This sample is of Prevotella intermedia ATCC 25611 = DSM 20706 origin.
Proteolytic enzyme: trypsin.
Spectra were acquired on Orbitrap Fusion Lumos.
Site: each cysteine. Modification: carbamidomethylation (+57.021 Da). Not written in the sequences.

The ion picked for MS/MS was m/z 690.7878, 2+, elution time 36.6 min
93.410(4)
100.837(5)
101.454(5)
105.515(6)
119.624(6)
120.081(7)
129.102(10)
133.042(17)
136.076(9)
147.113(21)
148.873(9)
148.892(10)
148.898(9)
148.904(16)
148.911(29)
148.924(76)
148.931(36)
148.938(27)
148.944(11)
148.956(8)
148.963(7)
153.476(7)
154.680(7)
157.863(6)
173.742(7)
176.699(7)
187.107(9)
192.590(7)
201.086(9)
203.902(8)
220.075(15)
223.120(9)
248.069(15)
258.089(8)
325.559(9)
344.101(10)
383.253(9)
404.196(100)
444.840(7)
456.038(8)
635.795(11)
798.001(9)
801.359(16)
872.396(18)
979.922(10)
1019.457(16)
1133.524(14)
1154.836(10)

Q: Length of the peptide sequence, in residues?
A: 11 amino acid residues.

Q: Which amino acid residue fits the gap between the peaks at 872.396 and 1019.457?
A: The difference is 147.061, which corresponds to phenylalanine (F), residue mass 147.068.

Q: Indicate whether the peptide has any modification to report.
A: No reportable modification.

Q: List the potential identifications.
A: CSNFAFSYPCK
How sure: 99%

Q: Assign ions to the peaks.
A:
147.113 → y1
404.196 → y3
801.359 → y6
872.396 → y7
1019.457 → y8
248.069 → b2
129.102 → y1-H2O
344.101 → b3-H2O
133.042 → a1
220.075 → a2
120.081 → immonium F
136.076 → immonium Y